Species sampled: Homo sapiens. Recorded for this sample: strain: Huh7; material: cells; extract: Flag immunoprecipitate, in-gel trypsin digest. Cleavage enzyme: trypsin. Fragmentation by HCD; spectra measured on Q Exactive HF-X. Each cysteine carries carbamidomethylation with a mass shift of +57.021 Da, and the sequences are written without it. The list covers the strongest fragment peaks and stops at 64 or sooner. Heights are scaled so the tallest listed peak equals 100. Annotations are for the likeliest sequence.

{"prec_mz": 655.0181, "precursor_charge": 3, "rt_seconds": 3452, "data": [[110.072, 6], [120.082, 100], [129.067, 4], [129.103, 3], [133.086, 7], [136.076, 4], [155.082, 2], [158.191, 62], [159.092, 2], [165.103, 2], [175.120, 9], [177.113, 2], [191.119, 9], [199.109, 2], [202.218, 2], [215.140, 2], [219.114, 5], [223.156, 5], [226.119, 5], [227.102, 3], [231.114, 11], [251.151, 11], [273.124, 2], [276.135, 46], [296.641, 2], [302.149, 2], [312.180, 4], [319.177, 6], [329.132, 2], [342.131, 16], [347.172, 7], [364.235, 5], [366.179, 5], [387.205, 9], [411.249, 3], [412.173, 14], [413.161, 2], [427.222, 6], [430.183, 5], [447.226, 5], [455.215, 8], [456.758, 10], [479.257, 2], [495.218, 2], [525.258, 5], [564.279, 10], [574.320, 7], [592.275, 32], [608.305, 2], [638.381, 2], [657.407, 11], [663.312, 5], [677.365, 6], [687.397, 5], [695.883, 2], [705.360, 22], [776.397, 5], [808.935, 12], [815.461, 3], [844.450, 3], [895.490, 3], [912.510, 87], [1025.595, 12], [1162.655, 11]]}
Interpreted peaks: y1 = 175.120, y2 = 312.180, y3 = 411.249, y4 = 574.320, y5 = 687.397, y6 = 815.461, y7 = 912.510, y7++ = 456.758, y8 = 1025.595, y9 = 1162.655, y10++ = 638.381, y11++ = 695.883, y13++ = 808.935, y14++ = 844.450, b2 = 129.067, b3 = 276.135, b4 = 347.172, y7-NH3 = 895.490, a4 = 319.177, internal AF-CO = 191.119, internal PE-CO = 199.109, internal AF = 219.114, internal IH-CO = 223.156, internal PQ = 226.119, internal PE = 227.102, internal IH = 251.151, internal PED = 342.131, internal IHI = 364.235, internal DIH = 366.179, internal AFAP = 387.205, internal PEDI = 455.215, internal PEDIH = 592.275, internal PEDIHI = 705.360, H immonium = 110.072, F immonium = 120.082, Y immonium = 136.076
Match: GAFAPEDIHIPQIYVHR
Certainty: high
Monoisotopic mass: 1962.0112 Da
Share of listed intensity explained: 73%
Cleavages seen: 14 of 16
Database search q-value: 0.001
Protein: Succinyl-CoA:3-ketoacid coenzyme A transferase 1, mitochondrial (OXCT1, P55809)
Residues: 252-268
Observed mass: 1962.032 Da
Specificity: one end was not made by the enzyme
Residues the ladder does not order: G1-A2, P5-E6